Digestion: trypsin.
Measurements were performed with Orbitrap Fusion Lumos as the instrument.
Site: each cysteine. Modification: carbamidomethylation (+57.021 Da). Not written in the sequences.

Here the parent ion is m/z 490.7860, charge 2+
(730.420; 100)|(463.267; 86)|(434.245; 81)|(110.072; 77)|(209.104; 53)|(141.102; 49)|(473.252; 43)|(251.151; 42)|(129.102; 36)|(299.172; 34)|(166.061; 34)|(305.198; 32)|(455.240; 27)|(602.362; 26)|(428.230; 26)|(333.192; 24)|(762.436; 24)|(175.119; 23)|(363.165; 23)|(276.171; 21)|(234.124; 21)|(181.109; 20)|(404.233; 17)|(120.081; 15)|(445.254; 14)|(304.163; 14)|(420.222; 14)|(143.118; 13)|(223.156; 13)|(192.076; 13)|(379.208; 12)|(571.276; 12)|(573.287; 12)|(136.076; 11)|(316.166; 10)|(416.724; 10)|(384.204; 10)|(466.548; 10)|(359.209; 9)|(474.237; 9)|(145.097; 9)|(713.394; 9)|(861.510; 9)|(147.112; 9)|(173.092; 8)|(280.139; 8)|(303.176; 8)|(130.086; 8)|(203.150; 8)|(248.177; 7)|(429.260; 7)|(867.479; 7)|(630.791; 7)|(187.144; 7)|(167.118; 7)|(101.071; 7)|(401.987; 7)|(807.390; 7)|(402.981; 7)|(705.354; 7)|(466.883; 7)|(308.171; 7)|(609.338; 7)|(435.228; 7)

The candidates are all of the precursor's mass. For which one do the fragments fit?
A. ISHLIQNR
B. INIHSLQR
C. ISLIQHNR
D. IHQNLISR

IHQNLISR (D).

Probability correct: 99%
Identified fragments: 175.119: y1 | 602.362: y5 | 730.420: y6 | 867.479: y7 | 434.245: y7 2+ | 251.151: b2 | 379.208: b3 | 713.394: y6-NH3 | 223.156: a2 | 101.071: imm Q | 110.072: imm H